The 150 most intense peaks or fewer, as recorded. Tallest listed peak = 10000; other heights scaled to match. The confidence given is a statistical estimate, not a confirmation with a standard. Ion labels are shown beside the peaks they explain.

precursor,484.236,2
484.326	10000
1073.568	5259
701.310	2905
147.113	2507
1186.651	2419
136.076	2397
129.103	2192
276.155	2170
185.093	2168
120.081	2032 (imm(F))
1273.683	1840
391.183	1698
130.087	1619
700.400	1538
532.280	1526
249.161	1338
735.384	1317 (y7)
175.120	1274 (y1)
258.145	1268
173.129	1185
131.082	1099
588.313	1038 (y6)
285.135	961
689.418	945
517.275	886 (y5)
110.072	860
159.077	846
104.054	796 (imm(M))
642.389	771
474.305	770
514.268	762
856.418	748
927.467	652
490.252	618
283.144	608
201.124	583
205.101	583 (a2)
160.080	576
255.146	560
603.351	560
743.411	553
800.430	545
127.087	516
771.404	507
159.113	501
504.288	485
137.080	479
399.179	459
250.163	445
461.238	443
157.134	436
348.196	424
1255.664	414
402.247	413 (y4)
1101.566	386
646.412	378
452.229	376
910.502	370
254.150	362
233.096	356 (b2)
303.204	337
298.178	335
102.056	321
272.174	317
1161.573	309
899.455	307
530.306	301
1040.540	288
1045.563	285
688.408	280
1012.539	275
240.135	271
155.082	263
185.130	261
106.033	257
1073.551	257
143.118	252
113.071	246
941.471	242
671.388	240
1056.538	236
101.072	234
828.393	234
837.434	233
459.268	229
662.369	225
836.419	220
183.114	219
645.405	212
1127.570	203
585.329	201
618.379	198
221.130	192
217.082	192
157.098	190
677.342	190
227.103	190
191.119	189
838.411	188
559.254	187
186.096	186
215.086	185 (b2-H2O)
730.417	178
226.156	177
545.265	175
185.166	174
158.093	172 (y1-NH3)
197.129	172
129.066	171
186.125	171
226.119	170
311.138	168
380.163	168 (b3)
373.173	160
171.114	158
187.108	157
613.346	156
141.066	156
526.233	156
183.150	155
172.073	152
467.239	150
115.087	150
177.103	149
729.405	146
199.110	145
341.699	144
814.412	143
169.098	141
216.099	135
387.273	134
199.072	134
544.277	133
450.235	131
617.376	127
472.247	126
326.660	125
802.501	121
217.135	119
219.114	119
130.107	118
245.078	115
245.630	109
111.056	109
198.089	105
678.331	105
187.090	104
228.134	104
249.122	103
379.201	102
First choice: MTFAN(deam)GAVR (90%)
PTMs: deamidation on N5
Formula: C41H66N12O13S
Monoisotopic mass: 966.4593 Da
Intensity explained: 10%
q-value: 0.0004
Neutral mass: 966.457 Da
Residues whose order the peaks leave open: M1-T2, G6-V8

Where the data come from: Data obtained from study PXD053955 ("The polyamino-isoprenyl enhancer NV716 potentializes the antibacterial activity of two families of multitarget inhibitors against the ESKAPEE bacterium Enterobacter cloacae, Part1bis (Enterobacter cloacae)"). This one is from Enterobacter cloacae. Conditions of this sample: strain: ATCC 23355; material: cell lysate; extract: streptavidin enrichment of click-labelled proteins. Proteolysis: trypsin. Analysis was carried out on Q Exactive Plus. Fragments with a clear isotope pattern were recalculated as singly charged ions.